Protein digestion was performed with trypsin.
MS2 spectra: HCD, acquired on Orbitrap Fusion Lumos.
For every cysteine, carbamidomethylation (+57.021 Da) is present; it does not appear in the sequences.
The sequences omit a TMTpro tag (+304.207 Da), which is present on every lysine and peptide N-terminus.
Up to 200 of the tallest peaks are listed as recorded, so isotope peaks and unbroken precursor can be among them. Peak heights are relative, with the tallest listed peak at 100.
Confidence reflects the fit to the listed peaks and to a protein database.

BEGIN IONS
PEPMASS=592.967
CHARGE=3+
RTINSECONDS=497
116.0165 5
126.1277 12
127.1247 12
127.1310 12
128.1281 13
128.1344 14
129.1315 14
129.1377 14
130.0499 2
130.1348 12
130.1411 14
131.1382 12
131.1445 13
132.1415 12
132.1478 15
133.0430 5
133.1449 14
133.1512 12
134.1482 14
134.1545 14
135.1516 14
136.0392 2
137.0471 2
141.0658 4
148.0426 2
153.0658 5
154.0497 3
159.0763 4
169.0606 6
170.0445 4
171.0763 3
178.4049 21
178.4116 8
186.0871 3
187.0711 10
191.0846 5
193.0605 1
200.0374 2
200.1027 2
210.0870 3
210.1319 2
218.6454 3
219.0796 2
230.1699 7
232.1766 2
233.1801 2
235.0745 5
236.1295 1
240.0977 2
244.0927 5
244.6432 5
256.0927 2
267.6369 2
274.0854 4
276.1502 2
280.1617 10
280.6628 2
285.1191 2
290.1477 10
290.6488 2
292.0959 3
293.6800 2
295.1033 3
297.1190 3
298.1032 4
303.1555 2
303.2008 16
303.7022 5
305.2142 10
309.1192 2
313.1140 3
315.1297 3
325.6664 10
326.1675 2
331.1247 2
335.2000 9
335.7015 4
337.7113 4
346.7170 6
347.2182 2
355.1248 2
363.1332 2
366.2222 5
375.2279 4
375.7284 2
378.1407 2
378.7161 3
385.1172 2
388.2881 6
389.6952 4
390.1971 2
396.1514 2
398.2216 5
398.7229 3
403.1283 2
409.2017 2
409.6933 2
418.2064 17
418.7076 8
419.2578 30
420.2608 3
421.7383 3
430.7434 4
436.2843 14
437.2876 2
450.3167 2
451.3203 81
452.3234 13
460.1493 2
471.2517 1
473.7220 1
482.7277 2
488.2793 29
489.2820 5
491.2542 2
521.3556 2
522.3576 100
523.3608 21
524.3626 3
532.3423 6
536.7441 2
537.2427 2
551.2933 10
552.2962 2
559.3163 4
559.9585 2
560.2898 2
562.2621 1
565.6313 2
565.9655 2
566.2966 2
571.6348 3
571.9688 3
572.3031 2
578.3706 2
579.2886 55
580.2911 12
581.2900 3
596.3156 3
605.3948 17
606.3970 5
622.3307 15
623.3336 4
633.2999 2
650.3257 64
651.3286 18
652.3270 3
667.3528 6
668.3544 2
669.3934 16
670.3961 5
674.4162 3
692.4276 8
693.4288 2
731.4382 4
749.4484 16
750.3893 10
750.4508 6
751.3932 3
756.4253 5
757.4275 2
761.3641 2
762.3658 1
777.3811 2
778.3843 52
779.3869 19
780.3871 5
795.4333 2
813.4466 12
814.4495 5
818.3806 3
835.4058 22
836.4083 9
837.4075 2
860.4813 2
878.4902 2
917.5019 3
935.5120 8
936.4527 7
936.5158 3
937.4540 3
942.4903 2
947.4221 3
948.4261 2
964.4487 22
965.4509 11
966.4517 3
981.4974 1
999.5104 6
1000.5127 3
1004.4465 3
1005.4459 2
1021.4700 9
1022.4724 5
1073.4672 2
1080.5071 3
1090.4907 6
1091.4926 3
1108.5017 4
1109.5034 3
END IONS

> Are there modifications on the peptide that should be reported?
Yes - oxidation on M9.

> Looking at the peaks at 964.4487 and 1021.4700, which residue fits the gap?
It works out to 57.0213, which fits glycine (G) (residue mass 57.0215).

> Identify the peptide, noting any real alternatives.
NCAQGEGSM[Oxidation]AK
Confidence in the match: secure, 99%

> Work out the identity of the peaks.
reporter at 126.1277, reporter at 127.1247, reporter at 127.1310, reporter at 128.1281, reporter at 128.1344, reporter at 129.1315, reporter at 129.1377, reporter at 130.1348, reporter at 130.1411, reporter at 131.1382, reporter at 131.1445, reporter at 132.1415, reporter at 132.1478, immonium C(cam) at 133.0430, reporter at 133.1449, reporter at 133.1512, reporter at 134.1482, reporter at 134.1545, reporter at 135.1516, int GE-CO at 159.0763, int GE-H2O at 169.0606, int QG at 186.0871, int GE at 187.0711, int M[Oxidation]A-CO at 191.0846, int AQ at 200.1027, int M[Oxidation]A at 219.0796, int SM[Oxidation] at 235.0745, int GEG at 244.0927, int GSM[Oxidation]-H2O at 274.0854, int GSM[Oxidation] at 292.0959, int QGE-H2O at 297.1190, y3-CH4SO++ at 303.2008, y3-CH4SO++ iso1 at 303.7022, tag ion at 305.2142, int QGE at 315.1297, int GEGS at 331.1247, y3++ at 335.2000, y3++ iso1 at 335.7015, y4-CH4SO++ at 346.7170, y4-CH4SO++ iso1 at 347.2182, int GSM[Oxidation]A at 363.1332, y4++ at 378.7161, y5-H2O++ at 398.2216, y5-H2O++ iso1 at 398.7229, b1 at 419.2578, b1 iso1 at 420.2608, y1 at 451.3203, y1 iso1 at 452.3234, y7-H2O++ at 491.2542, y2 at 522.3576, y2 iso1 at 523.3608, y2 iso2 at 524.3626, a2 at 551.2933, a2 iso1 at 552.2962, b2-NH3 at 562.2621, parent-CH4SO+++ at 571.6348, parent-CH4SO+++ iso1 at 571.9688, parent-CH4SO+++ iso2 at 572.3031, b2 at 579.2886, b2 iso1 at 580.2911, b2 iso2 at 581.2900, y3-CH4SO at 605.3948, y3-CH4SO iso1 at 606.3970, a3 at 622.3307, a3 iso1 at 623.3336, b3-NH3 at 633.2999, b3 at 650.3257, b3 iso1 at 651.3286, b3 iso2 at 652.3270, y3 at 669.3934, y3 iso1 at 670.3961, y4-CH4SO at 692.4276, y4-CH4SO iso1 at 693.4288, y5-CH4SO at 749.4484, a4 at 750.3893, y5-CH4SO iso1 at 750.4508, a4 iso1 at 751.3932, y4 at 756.4253, y4 iso1 at 757.4275, b4-NH3 at 761.3641, b4-NH3 iso1 at 762.3658, b4 at 778.3843, b4 iso1 at 779.3869, b4 iso2 at 780.3871, y5-H2O at 795.4333, y5 at 813.4466, y5 iso1 at 814.4495, b5-NH3 at 818.3806, b5 at 835.4058, b5 iso1 at 836.4083, b5 iso2 at 837.4075, y6-CH4SO at 878.4902, y7-CH4SO at 935.5120, a6 at 936.4527, y7-CH4SO iso1 at 936.5158, a6 iso1 at 937.4540, y6 at 942.4903, b6-NH3 at 947.4221, b6-NH3 iso1 at 948.4261, b6 at 964.4487, b6 iso1 at 965.4509, b6 iso2 at 966.4517, y7-H2O at 981.4974, y7 at 999.5104, y7 iso1 at 1000.5127, b7-NH3 at 1004.4465, b7-NH3 iso1 at 1005.4459, b7 at 1021.4700, b7 iso1 at 1022.4724, a8 at 1080.5071, b8-H2O at 1090.4907, b8-H2O iso1 at 1091.4926, b8 at 1108.5017, b8 iso1 at 1109.5034

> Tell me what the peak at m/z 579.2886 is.
For m/z 579.2886, the assignment is b2: the first 2 residues (NC), charge 1+.

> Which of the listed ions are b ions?
b1, b2, b3, b4, b5, b6, b7 and b8.

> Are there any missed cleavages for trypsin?
The peptide contains none.